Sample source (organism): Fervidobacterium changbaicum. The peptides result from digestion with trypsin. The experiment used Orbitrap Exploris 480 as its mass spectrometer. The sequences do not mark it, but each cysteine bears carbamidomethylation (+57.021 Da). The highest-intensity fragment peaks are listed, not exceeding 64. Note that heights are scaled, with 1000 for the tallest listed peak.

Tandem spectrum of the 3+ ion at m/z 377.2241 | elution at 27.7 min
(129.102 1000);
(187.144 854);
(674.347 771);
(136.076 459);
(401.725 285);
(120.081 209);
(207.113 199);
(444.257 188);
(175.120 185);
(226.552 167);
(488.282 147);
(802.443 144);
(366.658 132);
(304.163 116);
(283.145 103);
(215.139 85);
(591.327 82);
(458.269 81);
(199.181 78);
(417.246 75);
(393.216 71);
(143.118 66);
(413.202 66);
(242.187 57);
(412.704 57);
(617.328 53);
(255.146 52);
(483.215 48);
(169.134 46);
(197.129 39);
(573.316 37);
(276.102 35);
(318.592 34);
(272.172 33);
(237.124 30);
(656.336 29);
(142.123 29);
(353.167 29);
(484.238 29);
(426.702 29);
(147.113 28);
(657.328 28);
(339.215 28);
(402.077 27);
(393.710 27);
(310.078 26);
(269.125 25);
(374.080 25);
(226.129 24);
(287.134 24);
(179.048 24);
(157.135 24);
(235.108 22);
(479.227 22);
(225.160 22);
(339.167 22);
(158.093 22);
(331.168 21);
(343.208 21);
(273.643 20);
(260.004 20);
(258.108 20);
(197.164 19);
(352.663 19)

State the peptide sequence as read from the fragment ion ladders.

For the precursor at m/z 377.2241 in charge state 3+, the neutral mass is 1128.650 Da.

From a start of water plus a proton (19.018), the y ions read from the C-terminal end:
y1 175.120: +156.102 = R
y2 304.163: +129.043 = E
y3 417.246: +113.083 = L/I
y4 488.282: +71.036 = A
y5 617.328: +129.046 = E
y6 674.347: +57.019 = G
y7 802.443: +128.096 = K
From the last y ion up to MH+: 327.21 = a gap of unknown composition

Reading, N- to C-terminus: [327.21]KGEALER (unresolved stretches are given as masses). Each L may be isoleucine.

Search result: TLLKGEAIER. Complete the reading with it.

TLL accounts for the 327.21 gap (calc. 327.216).
Whole peptide: calculated 1128.650 Da, measured 1128.650.

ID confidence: 99%
Identified fragments: [(158.09, "y1-NH3+"), (175.12, "y1+"), (187.14, "a2+"), (197.13, "b2-H2O+"), (215.14, "b2+"), (242.19, "int(LK)"), (258.11, "int(GEA)"), (287.13, "y2-NH3+"), (304.16, "y2+"), (393.22, "y7-NH3++"), (401.73, "y7++"), (417.25, "y3+"), (458.27, "y8++"), (488.28, "y4+"), (617.33, "y5+"), (656.34, "y6-H2O+"), (657.33, "y6-NH3+"), (674.35, "y6+"), (802.44, "y7+")]